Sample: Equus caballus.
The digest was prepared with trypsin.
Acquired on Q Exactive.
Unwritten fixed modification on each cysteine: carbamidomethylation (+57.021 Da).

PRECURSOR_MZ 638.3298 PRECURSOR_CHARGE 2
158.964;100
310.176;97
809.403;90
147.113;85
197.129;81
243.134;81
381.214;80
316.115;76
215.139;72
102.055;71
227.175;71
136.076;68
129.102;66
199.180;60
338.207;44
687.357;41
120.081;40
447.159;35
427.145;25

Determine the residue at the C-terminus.
The residue is lysine (K).

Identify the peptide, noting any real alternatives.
{"(-17.03)-QILEGEEIAYK": "99%"}

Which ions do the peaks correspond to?
147.113,y(1) +K
310.176,y(2) +Y
381.214,y(3) +A
809.403,y(7)
338.207,b(3) +(-17.03)-QIL
129.102,y(1)-H2O
197.129,a(2)
199.180,int IL-CO
215.139,int LE-CO
227.175,int IL
243.134,int LE
316.115,int EGE
102.055,E immonium
136.076,Y immonium

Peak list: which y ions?
y1, y2, y3 and y7.